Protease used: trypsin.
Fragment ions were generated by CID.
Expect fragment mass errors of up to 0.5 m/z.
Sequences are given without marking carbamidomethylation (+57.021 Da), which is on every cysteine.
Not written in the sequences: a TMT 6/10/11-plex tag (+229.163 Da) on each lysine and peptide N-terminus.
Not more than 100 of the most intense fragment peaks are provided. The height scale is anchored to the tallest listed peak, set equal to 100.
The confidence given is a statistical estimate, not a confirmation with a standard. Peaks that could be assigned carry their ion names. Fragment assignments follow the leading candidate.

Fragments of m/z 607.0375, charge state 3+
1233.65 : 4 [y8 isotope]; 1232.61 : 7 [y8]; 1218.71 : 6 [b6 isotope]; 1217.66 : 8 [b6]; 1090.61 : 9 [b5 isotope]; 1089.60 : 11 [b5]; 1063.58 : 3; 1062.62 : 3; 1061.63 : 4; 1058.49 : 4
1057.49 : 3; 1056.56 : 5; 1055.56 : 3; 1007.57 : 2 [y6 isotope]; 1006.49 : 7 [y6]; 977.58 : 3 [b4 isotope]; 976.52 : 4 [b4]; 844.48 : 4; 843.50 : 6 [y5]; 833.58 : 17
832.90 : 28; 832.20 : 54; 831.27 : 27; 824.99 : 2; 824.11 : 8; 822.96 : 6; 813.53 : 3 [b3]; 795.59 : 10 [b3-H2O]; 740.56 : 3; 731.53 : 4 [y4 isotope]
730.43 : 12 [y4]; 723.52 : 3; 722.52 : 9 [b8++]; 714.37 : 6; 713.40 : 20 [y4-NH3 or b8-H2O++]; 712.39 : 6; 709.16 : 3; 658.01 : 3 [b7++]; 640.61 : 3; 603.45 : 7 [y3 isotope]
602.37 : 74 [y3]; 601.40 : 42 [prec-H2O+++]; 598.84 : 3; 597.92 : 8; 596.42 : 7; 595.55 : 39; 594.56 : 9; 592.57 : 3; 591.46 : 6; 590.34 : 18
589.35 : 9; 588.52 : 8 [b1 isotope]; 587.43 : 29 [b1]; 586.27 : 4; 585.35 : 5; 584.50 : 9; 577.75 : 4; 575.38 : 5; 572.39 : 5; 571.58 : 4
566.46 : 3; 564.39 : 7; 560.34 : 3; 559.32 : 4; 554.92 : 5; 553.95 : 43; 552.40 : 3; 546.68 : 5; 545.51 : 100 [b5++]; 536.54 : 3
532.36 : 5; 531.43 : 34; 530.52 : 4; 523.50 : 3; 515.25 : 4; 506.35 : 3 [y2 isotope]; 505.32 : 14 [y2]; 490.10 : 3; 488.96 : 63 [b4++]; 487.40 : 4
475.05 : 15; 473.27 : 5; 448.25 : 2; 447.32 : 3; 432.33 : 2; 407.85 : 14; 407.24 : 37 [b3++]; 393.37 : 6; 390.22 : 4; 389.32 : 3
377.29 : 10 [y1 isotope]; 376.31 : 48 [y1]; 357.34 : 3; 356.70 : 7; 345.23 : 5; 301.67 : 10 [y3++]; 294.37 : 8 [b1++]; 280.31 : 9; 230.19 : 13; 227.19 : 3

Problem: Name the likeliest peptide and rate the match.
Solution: KPEYLQPEK [99%]

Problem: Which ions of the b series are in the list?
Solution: b1, b3, b4, b5, b6, b7 and b8.

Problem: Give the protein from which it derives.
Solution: Palmitoyltransferase ZDHHC3 (ZDHHC3, Q9NYG2), residues 15 to 23.

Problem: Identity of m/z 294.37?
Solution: m/z 294.37 corresponds to b1++, i.e. the first residue (K), charge 2+.